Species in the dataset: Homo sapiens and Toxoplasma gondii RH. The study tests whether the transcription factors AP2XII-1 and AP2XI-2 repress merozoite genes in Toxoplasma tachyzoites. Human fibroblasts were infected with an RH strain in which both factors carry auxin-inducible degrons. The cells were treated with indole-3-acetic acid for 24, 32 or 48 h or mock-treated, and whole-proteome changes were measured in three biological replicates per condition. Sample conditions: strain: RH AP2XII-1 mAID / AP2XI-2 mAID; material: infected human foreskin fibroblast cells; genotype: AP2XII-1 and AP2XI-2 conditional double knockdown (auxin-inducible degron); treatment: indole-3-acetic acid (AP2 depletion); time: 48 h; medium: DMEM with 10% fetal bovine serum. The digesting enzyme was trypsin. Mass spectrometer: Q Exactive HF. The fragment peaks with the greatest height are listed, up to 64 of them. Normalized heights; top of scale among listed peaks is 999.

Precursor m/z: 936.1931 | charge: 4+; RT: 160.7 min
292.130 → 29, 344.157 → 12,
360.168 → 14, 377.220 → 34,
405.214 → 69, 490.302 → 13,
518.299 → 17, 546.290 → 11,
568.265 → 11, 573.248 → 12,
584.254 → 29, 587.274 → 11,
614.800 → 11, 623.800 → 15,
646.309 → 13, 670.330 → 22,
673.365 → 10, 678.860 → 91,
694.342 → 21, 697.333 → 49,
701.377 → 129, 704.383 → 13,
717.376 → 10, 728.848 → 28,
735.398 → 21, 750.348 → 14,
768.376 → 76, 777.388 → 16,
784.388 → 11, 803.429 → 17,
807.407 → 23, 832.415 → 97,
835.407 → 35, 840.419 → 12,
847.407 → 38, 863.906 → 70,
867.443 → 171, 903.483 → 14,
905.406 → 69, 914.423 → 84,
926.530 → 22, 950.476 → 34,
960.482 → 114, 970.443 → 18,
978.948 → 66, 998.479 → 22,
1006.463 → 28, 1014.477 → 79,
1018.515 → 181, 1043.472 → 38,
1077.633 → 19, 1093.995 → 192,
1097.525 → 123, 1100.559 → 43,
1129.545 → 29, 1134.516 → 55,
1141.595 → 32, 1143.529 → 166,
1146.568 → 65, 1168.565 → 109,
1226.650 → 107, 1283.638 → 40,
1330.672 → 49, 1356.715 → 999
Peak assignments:
- 701.38: y6
- 832.42: y7
- 960.48: y8
- 1097.53: y9
- 1168.57: y10
- 835.41: y15²⁺
- 863.91: y16²⁺
- 914.42: y17²⁺
- 978.95: y18²⁺
- 1043.47: y19²⁺
- 1094.00: y20²⁺
- 1143.53: y21²⁺
- 584.25: b5
- 697.33: b6
- 768.38: b7
- 867.44: b8
- 1014.48: b9
- 728.85: b14²⁺
- 905.41: y17-H2O²⁺
- 970.44: y18-NH3²⁺
- 1134.52: y21-H2O²⁺
- 750.35: b7-H2O
- 950.48: b9-CH4SO
- 344.16: int TGGQ
Best hit: AM[+15.9949]LHDIAVM[+15.9949]TGGQVVTEETGGSLEDAHQMPQMLGR, high, 99%
Molecular formula: C154H253N45O55S4
Monoisotopic mass: 3740.7267 Da
Precursor mass error: +4.4 ppm